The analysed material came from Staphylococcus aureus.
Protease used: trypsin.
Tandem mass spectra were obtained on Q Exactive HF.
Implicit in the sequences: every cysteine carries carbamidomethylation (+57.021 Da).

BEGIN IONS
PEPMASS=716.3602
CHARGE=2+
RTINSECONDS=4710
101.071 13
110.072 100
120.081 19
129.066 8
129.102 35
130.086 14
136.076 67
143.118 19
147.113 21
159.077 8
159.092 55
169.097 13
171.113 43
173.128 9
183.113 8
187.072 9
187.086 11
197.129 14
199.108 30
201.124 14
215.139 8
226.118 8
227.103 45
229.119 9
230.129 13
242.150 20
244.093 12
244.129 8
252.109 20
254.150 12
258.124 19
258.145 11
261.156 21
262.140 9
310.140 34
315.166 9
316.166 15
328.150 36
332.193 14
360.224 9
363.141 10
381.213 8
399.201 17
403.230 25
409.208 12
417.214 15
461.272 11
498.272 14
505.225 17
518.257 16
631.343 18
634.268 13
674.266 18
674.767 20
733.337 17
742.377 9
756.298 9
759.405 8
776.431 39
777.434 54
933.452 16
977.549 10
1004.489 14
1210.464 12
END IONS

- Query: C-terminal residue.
  K (lysine).

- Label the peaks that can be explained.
  147.11 [y1 +K], 262.14 [y2 +D], 505.23 [y4 +NE], 634.27 [y5 +E], 733.34 [y6 +V], 933.45 [y8 +SI], 1004.49 [y9 +A], 171.11 [b2 +VA], 242.15 [b3 +A], 129.10 [y1-H2O], 130.09 [y1-NH3], 244.13 [y2-H2O], 143.12 [a2], 159.09 [Imm-W]

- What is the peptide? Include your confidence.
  {"VAAWASIVENEDK": 0.99}

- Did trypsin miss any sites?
  None.

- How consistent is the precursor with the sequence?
  m/z calculated: 716.3594. Resulting error: +1.2 ppm.